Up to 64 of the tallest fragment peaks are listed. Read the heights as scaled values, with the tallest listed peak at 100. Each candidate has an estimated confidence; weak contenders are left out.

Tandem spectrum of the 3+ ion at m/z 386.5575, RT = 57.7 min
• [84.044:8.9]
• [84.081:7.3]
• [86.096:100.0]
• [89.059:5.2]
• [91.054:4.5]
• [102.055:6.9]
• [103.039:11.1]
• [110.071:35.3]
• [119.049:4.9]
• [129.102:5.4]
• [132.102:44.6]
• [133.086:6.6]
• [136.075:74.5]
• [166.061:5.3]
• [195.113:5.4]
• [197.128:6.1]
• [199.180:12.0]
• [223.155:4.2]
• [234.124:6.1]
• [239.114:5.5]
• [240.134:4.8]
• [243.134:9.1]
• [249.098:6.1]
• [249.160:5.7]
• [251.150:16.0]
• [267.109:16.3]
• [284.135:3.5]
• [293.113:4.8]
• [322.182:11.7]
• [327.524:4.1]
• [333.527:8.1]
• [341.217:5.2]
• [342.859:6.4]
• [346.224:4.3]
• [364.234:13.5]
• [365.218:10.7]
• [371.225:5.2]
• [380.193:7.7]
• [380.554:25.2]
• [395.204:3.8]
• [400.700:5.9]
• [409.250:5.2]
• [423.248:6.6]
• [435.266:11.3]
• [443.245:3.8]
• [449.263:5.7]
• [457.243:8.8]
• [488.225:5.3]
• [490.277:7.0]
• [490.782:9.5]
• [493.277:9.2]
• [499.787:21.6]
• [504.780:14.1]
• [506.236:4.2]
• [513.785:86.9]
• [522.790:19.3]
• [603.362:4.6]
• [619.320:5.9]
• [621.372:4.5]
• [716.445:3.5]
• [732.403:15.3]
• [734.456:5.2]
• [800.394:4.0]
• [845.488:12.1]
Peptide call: LLHEKLYEL 95%
Chemical formula: C55H88N12O15
Theoretical neutral mass: 1156.6492 Da
Mass error: +1.3 ppm
Explained intensity: 70%
Peak annotations: 132.102: y(1) +L; 522.790: y(8) 2+; 364.234: b(3) +LLH; 493.277: b(4) +E; 621.372: b(5) +K; 734.456: b(6) +L; 449.263: b(7) 2+ +Y; 513.785: b(8) 2+ +E; 243.134: y(2)-H2O; 457.243: y(7)-H2O 2+; 346.224: b(3)-H2O; 603.362: b(5)-H2O; 716.445: b(6)-H2O; 504.780: b(8)-H2O 2+; 199.180: a(2); 380.554: precursor-H2O 3+; 223.155: int(LH-CO); 239.114: int(HE-CO); 249.098: int(HE-H2O); 251.150: int(LH); 267.109: int(HE); 293.113: int(YE); 380.193: int(LHE); 395.204: int(HEK); 84.044: imm E-H2O; 84.081: imm K-NH3; 86.096: imm L/I; 102.055: imm E; 110.071: imm H; 136.075: imm Y

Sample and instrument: The sample was taken from Homo sapiens. The sample: run type: fraction series; strain: SK-N-MC expressing HLA-A*02:01; material: cells; health: Ewing sarcoma; treatment: interferon gamma; dose: 100 IU/mL; time: 24 h; extract: HLA class I peptides (bb7.2 immunoprecipitation); fraction: 3. Proteolytic digestion was not part of the sample preparation. Fragmentation by HCD; spectra measured on Orbitrap Fusion.